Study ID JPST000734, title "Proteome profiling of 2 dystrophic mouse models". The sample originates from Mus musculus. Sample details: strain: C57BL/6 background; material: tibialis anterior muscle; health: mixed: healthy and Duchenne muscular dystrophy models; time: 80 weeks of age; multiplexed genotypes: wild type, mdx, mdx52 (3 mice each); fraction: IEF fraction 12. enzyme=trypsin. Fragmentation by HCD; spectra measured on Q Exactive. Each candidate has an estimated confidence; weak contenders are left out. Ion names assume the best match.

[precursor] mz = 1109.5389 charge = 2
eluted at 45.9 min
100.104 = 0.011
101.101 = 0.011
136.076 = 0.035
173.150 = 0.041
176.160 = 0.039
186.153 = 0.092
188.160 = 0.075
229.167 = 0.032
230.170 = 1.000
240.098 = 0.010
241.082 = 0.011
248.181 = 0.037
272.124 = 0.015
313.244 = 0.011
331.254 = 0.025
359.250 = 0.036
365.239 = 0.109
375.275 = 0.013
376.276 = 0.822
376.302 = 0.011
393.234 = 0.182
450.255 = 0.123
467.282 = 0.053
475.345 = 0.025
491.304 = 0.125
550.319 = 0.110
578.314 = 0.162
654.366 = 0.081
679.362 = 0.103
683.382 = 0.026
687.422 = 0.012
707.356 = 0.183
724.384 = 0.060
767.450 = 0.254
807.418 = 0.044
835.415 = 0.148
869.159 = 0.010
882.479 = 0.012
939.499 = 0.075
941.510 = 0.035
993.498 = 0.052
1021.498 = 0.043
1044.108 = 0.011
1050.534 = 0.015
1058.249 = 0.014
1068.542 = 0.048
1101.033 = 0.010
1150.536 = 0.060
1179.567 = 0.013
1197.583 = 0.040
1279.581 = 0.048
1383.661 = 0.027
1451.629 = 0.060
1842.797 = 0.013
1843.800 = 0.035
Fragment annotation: y1 = 376.276 | y2 = 491.304 | y3 = 654.366 | y4 = 767.450 | y5 = 882.479 | y6 = 939.499 | y7 = 1068.542 | y8 = 1197.583 | y9 = 1383.661 | b1 = 393.234 | b2 = 450.255 | b3 = 578.314 | b4 = 707.356 | b5 = 835.415 | b6 = 1021.498 | b7 = 1150.536 | b8 = 1279.581 | b10 = 1451.629 | b13 = 1842.797 | y1-NH3 = 359.250 | y7-H2O = 1050.534 | y8-H2O = 1179.567 | a1 = 365.239 | a3 = 550.319 | a4 = 679.362 | a5 = 807.418 | a6 = 993.498 | parent-NH3^2+ = 1101.033 | imm Y = 136.076 | cleaved tag = 230.170
Putative IDs:
1. [TMT6plex]-YGQEQWEEGDLYDK[TMT6plex], probability 99%
Chemical formula: C94[13C]8H146N20[15N]2O33
Monoisotopic mass: 2217.0632 Da
Protein: Titin (Ttn, A2ASS6)
Protein's organism: Mus musculus
Neutral mass: 2217.063 Da
Order taken from the database: none